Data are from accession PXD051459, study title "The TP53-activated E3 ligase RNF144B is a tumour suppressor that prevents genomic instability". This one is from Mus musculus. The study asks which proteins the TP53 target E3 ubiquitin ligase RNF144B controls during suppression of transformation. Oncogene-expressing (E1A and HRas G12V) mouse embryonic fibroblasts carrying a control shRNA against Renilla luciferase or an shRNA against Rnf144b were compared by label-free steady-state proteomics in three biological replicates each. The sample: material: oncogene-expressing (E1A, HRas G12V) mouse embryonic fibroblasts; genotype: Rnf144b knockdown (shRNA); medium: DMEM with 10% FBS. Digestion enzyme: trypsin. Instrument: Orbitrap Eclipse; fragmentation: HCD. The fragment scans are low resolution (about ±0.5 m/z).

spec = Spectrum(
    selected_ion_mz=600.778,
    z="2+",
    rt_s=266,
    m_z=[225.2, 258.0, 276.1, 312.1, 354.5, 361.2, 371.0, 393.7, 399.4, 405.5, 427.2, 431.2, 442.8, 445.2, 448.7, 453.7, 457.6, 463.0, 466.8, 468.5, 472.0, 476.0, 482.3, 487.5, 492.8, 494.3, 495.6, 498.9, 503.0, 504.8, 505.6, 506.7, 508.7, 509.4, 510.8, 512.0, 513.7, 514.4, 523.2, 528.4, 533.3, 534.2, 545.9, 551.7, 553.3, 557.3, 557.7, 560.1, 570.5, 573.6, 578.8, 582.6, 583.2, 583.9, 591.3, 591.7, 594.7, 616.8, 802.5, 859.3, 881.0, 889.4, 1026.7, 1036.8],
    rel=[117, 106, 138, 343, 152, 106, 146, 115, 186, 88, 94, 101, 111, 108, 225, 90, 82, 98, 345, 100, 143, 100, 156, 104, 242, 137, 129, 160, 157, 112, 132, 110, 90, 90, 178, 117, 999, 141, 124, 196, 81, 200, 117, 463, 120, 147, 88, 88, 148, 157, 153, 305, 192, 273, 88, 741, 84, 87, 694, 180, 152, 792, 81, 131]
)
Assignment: SSHSGPAEATEK
Confidence: very high, 99%
Mods: none
Formula: C48H77N15O21
Calculated mass: 1199.5418 Da
Matched intensity: 34%
Bonds covered: 5 of 11
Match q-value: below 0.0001
Source protein: C-type mannose receptor 2 (Mrc2, Q64449)
Species: Mus musculus
Identified fragments:
276.1 → y2+
312.1 → b3+
399.4 → b4+
513.7 → y10++
553.3 → b6+
591.7 → precursor-H2O++
802.5 → y8+
889.4 → y9+
1026.7 → y10+